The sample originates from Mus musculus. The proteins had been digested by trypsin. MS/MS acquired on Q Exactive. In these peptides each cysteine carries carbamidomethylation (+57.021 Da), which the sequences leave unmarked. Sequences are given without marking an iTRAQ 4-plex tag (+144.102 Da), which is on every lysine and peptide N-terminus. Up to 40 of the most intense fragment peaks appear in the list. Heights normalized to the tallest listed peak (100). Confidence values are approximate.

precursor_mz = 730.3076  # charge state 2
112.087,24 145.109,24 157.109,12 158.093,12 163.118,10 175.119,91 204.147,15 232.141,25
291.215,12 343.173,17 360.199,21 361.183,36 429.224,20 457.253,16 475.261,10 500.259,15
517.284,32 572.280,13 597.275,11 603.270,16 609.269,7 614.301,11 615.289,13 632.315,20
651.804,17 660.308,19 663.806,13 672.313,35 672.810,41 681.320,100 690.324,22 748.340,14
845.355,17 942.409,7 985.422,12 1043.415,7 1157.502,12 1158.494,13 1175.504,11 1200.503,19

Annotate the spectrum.
y1 +R = 175.119, y3 +GE = 361.183, y4 +R = 517.284, y5 +D = 632.315, b1 +S = 232.141, b2 +Q = 360.199, y1-H2O = 157.109, y1-NH3 = 158.093, y4-NH3 = 500.259, y5-H2O = 614.301, b2-NH3 = 343.173, b3-H3PO4 = 429.224, b6-H3PO4 = 845.355, a1 = 204.147, p-H3PO4 2+ = 681.320, imm(R-NH3) = 112.087, whole tag = 145.109

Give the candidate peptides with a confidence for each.
  SQS[+79.9663]WDDRGER, 99%

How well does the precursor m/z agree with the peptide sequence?
Calculation gives m/z 730.3078, hence an error of -0.3 ppm.

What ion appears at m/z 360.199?
m/z 360.199 is due to b2, that is, the first 2 residues (SQ), charge 1+.

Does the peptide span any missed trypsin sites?
1, after R7.

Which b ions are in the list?
b1 and b2.